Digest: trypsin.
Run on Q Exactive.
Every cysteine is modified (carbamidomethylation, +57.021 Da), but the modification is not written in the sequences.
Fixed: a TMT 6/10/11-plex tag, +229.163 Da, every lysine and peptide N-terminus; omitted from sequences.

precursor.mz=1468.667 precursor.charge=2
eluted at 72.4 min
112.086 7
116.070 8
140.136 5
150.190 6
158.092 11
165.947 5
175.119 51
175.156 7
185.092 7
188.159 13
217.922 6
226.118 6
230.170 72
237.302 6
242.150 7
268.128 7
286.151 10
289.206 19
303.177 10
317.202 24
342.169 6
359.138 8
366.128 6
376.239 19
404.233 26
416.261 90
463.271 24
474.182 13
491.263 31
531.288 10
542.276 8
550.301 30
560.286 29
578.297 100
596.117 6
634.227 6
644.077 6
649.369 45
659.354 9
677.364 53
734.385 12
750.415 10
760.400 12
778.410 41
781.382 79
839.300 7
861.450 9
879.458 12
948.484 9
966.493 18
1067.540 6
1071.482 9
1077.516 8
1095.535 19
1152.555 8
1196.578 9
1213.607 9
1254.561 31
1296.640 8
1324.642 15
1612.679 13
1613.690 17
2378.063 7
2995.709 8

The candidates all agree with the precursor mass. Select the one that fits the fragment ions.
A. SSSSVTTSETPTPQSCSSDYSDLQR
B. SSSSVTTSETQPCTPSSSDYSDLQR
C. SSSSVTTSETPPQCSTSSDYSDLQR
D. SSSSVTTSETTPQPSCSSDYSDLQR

Answer: B
Matched b and y ions by option: 15 for A, 18 for B, 15 for C and 15 for D.

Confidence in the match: 99%
Interpreted peaks:
- immonium R-NH3, 112.086
- y1-NH3, 158.092
- y1, 175.119
- internal-PS, 185.092
- internal-QP, 226.118
- tag ion, 230.170
- internal-LQ, 242.150
- y2-NH3, 286.151
- a1, 289.206
- y2, 303.177
- b1, 317.202
- internal-PCT, 359.138
- internal-SDY, 366.128
- a2, 376.239
- b2, 404.233
- y3, 416.261
- a3, 463.271
- internal-PSSSD, 474.182
- b3, 491.263
- y4, 531.288
- a4, 550.301
- b4-H2O, 560.286
- b4, 578.297
- a5, 649.369
- b5-H2O, 659.354
- b5, 677.364
- a6, 750.415
- b6-H2O, 760.400
- b6, 778.410
- y6, 781.382
- b7-H2O, 861.450
- b7, 879.458
- b8-H2O, 948.484
- b8, 966.493
- a9, 1067.540
- b9-H2O, 1077.516
- b9, 1095.535
- b10, 1196.578
- y11, 1254.561
- a11, 1296.640
- b11, 1324.642
- y14, 1612.679
- y14 M+1, 1613.690